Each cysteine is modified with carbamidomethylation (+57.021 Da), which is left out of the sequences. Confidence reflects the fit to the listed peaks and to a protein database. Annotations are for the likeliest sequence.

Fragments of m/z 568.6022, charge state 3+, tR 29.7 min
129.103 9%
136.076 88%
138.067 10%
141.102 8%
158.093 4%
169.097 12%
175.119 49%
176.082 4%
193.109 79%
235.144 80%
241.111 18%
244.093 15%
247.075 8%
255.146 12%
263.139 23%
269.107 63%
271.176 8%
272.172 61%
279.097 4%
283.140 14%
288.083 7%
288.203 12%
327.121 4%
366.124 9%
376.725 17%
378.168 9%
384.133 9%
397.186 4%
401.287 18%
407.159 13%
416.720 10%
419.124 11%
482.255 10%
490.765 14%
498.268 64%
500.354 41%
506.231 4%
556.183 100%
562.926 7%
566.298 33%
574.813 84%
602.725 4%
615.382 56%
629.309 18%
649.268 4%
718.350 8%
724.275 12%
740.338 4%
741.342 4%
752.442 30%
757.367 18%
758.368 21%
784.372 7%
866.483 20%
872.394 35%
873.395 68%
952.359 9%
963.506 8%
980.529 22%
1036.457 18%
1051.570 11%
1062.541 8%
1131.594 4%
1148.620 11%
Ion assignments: 141.102: PA-CO internal | 158.093: y1-NH3 | 169.097: PA internal | 175.119: y1 | 241.111: a2 | 247.075: MD internal | 269.107: b2 | 271.176: y2-NH3 | 283.140: PAN internal | 288.083: DGD internal | 288.203: y2 | 327.121: b6++ | 366.124: b3-H2O | 376.725: y6++ | 384.133: b3 | 397.186: PANN internal | 401.287: y3 | 419.124: MDGD internal | 482.255: y8-NH3++ | 490.765: y8++ | 500.354: y4 | 556.183: b5 | 562.926: p-NH3+++ | 566.298: y10-NH3++ | 574.813: y10++ | 602.725: b11++ | 615.382: y5 | 649.268: PANNHD internal | 718.350: y13++ | 724.275: b7 | 752.442: y6 | 866.483: y7 | 952.359: b9 | 963.506: y8-NH3 | 980.529: y8 | 1051.570: y9 | 1131.594: y10-NH3 | 1148.620: y10
Interpretation: HMDGDPANNHDVLLR, probability 99%
Share of listed intensity explained: 53%
Bond coverage: 12 of 14
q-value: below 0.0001
Protein: Lipoprotein (Pden_0431, A1AZ51)
Location: 182-196
Taxon: Paracoccus denitrificans
Measured neutral mass: 1702.785 Da
Stretches of unproven order: H1-M2, G4-D5

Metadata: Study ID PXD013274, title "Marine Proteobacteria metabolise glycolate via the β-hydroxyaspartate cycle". Taxonomy: Paracoccus denitrificans PD1222. The protease used was trypsin. The measurements were made on Q Exactive.